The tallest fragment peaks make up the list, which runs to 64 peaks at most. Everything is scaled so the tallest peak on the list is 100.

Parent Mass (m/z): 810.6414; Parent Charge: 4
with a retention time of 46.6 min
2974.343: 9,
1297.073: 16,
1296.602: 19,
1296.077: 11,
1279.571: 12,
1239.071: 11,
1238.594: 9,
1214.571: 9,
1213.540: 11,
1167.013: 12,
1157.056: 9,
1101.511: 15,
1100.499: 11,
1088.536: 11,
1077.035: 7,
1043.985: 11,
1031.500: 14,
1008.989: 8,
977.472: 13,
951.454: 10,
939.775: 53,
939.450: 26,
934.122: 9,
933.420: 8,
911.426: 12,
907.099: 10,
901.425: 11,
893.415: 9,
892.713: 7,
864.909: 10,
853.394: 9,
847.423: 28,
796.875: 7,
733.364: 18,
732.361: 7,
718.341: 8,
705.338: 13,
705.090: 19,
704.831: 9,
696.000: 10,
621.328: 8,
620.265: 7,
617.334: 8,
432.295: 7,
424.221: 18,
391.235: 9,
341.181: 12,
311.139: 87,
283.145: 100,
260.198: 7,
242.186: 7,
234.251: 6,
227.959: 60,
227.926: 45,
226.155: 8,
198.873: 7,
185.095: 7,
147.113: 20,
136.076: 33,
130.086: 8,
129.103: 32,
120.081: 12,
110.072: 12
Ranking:
* YFLPKDYLDTYYRFEHGPSPETEMIK (very high, 99%)
Mods: none; Calculated mass: 3238.5321 Da; Explained intensity: 50%; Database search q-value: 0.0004; Organism: Heterocephalus glaber; Precursor neutral mass: 3238.536 Da; Order not fixed by the main ion series: Y1-F2, D9-H16, P18-S19, P20-E21, T22-E23
Peak labels: 283.145 -> a2; 311.139 -> b2; 136.076 -> immonium Y; 129.103 -> y1-H2O; 847.423 -> y7; 939.450 -> y23+++; 147.113 -> y1; 424.221 -> b3; 1031.500 -> y9; 110.072 -> immonium H; 341.181 -> int PKD; 120.081 -> immonium F; 1296.077 -> y21++; 1100.499 -> y18++; 1088.536 -> y10; 907.099 -> y22+++; 1157.056 -> y19++; 1238.594 -> y20++; 391.235 -> y3; 621.328 -> y5; 130.086 -> y1-NH3; 226.155 -> int PK; 617.334 -> int PKDYL; 732.361 -> y6-H2O; 242.186 -> y2-H2O; 260.198 -> y2

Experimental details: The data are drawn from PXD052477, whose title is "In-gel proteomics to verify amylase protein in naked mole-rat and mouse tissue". Organisms in this study: Mus musculus and Heterocephalus glaber. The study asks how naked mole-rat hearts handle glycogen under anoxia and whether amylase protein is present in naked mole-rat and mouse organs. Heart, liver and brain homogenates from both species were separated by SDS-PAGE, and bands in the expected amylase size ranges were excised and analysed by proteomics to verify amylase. Proteins were proteolysed with trypsin. Note that the data were acquired on Orbitrap Exploris 480 with HCD fragmentation.